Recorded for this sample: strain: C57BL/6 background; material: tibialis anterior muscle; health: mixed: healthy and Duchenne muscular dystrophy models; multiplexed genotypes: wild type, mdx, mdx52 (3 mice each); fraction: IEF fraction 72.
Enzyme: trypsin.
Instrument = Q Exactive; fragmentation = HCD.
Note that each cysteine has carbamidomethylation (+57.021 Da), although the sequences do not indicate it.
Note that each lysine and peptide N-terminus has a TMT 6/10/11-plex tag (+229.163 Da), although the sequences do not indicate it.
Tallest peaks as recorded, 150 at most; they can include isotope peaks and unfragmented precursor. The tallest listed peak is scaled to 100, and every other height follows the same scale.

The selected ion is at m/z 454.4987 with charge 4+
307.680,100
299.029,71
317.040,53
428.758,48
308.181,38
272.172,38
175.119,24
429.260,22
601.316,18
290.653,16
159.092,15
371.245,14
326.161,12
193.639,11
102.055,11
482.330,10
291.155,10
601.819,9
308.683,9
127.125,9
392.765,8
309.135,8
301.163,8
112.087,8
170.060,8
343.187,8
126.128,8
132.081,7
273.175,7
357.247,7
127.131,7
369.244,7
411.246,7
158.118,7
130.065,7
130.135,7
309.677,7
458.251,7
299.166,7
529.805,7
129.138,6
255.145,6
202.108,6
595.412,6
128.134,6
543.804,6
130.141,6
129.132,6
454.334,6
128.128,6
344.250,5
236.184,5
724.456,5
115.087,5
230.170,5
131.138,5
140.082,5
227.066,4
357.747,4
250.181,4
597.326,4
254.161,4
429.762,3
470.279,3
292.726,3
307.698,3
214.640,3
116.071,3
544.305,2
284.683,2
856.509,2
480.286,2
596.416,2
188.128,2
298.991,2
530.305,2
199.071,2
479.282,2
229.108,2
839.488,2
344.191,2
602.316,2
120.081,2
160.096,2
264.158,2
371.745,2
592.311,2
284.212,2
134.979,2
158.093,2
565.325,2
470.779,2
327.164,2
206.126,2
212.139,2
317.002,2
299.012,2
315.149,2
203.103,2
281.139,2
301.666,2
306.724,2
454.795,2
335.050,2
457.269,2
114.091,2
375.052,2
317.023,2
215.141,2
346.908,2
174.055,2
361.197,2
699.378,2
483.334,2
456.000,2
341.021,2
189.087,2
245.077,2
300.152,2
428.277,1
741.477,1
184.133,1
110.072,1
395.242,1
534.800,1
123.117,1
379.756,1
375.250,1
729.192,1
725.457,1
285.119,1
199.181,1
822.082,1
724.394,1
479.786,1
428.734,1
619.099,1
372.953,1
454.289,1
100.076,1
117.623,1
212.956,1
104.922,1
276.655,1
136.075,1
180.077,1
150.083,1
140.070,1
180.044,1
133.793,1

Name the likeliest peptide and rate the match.
RLIEDTEDWRPR (near certain)

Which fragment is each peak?
y4^2+ 307.68; b5^2+ 428.76; y4^2+ M+1 308.18; y2 272.17; y1 175.12; b5^2+ M+1 429.26; b8^2+ 601.32; imm. W 159.09; b4^2+ 371.25; b1^2+ 193.64; imm. E 102.06; b2-17 482.33; b8^2+ M+1 601.82; y4^2+ M+2 308.68; tag reporter 127.13; imm. R-17 112.09; internal WR 343.19; tag reporter 126.13; y2 M+1 273.18; tag reporter 127.13; y3-17 411.25; tag reporter 130.14; y4-17^2+ 299.17; tag reporter 129.14; y2-17 255.15; b3-17 595.41; tag reporter 128.13; b7^2+ 543.80; tag reporter 130.14; tag reporter 129.13; tag reporter 128.13; b4-17 724.46; intact tag 230.17; tag reporter 131.14; internal ED-18 227.07; b2^2+ 250.18; y4-17 597.33; y2-18 254.16; b5^2+ M+2 429.76; b6-18^2+ 470.28; y3^2+ 214.64; b7^2+ M+1 544.31; b5 856.51; b3-17 M+1 596.42; b6^2+ 479.28; b5-17 839.49; internal WR M+1 344.19; b8^2+ M+2 602.32; imm. W M+1 160.10; b4^2+ M+1 371.75; b8-18^2+ 592.31; y1-17 158.09; b6-18^2+ M+1 470.78; y3-17^2+ 206.13; b3^2+ 306.72; b2-17 M+1 483.33; internal ED 245.08; y3 428.28; b4 741.48; b7-18^2+ 534.80; b4-17 M+1 725.46; b6^2+ M+1 479.79

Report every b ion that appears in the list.
b1, b2, b3, b4, b5, b6, b7 and b8.

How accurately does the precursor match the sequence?
By calculation the m/z is 454.4982, which means an error of +1.1 ppm.